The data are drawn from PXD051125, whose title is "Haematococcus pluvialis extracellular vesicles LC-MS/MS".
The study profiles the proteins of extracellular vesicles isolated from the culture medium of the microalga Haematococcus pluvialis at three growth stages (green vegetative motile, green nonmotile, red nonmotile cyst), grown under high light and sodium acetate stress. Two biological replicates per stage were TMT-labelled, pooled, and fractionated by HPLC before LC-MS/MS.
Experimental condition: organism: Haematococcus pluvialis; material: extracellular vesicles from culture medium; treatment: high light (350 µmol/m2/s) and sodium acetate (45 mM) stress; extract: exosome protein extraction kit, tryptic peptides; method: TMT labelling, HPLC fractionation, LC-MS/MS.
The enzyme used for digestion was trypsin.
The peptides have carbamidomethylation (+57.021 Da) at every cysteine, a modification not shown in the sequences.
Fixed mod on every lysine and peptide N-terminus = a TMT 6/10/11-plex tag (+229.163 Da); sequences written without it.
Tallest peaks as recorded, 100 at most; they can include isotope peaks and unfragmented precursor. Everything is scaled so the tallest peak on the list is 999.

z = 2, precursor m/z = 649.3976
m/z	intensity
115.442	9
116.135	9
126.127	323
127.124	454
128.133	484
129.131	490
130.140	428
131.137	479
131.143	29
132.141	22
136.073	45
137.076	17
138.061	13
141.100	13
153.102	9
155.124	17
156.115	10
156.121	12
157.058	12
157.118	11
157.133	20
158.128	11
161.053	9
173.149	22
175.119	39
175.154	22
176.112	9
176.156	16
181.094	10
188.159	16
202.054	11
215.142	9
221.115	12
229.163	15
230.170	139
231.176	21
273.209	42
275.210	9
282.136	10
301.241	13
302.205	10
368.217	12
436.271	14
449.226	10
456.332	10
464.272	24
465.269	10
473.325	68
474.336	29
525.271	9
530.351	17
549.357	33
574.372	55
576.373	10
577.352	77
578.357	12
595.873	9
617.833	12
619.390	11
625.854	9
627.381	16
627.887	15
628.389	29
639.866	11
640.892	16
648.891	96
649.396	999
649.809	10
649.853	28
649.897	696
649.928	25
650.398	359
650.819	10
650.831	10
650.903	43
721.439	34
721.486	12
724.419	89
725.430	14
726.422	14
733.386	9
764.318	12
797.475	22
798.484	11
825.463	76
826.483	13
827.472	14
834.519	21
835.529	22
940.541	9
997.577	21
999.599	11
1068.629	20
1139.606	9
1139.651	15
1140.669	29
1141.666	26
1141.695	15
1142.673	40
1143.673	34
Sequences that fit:
  AYLFTPK - very likely
Mods: only the fixed ones; Calculated mass: 1296.7848 Da; Explained intensity: 84%; From protein: Eukaryotic translation initiation factor 3 subunit L (HaLaN_04407, A0A699YGM6); Protein positions: 148-154
Annotated peaks: 126.127 -> reporter ion | 127.124 -> reporter ion | 128.133 -> reporter ion | 129.131 -> reporter ion | 130.140 -> reporter ion | 131.137 -> reporter ion | 131.143 -> reporter ion | 132.141 -> reporter ion M+1 | 136.073 -> imm(Y) | 230.170 -> tag ion | 231.176 -> tag ion M+1 | 273.209 -> a1 | 436.271 -> a2 | 464.272 -> b2 | 473.325 -> y2 | 549.357 -> a3 | 574.372 -> y3 | 577.352 -> b3 | 578.357 -> b3 M+1 | 649.396 -> parent++ | 649.897 -> parent++ M+1 | 650.398 -> parent++ M+2 | 650.903 -> parent++ M+3 | 721.439 -> y4 | 724.419 -> b4 | 797.475 -> a5 | 798.484 -> a5 M+1 | 825.463 -> b5 | 834.519 -> y5 | 835.529 -> y5 M+1 | 997.577 -> y6